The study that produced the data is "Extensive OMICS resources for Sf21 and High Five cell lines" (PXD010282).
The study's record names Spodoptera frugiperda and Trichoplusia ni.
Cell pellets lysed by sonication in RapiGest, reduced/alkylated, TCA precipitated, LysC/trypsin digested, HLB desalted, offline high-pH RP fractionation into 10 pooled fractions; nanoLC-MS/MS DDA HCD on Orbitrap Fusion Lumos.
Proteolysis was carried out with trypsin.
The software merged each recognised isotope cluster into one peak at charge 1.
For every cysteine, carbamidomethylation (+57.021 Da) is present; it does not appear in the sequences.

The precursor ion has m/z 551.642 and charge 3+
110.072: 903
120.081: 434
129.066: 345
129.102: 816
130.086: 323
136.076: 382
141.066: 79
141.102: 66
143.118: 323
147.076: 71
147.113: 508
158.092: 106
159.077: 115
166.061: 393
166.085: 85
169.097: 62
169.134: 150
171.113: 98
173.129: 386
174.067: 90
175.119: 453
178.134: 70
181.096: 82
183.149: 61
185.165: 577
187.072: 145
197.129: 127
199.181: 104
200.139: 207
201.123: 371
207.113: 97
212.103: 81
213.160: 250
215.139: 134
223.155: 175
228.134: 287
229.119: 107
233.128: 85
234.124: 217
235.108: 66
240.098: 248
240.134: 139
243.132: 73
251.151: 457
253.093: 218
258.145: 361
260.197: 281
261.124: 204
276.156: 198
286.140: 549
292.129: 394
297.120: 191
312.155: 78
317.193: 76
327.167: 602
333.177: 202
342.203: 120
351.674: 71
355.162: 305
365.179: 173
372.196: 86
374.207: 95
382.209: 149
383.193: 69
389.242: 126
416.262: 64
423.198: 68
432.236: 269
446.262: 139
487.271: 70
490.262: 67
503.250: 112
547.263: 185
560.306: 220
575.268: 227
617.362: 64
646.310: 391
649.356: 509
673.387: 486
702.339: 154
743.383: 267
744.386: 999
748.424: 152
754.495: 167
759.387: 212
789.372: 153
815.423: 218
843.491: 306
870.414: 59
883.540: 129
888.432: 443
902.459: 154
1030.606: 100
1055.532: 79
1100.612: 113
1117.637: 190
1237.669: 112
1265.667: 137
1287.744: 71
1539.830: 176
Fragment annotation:
- 147.11: y1 +K
- 754.50: y6
- 883.54: y7 +E
- 1030.61: y8 +F
- 1117.64: y9 +S
- 1287.74: y11 +GL
- 1539.83: y13 +HD
- 251.15: b2 +IH
- 423.20: b4 +DG
- 212.10: b4++
- 1265.67: b11
- 129.10: y1-H2O
- 130.09: y1-NH3
- 258.15: y2-NH3
- 1100.61: y9-NH3
- 223.16: a2
- 1237.67: a11
- 110.07: imm(H)
- 120.08: imm(F)
Likeliest peptide: IHDGLSFELRPIQK - 99%
Mods: none
Calculated mass: 1651.9046 Da
Cleavages seen: 10 of 13
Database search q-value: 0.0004
Measured neutral mass: 1651.904 Da
Order not shown by the fragments: L9-P11, I12-Q13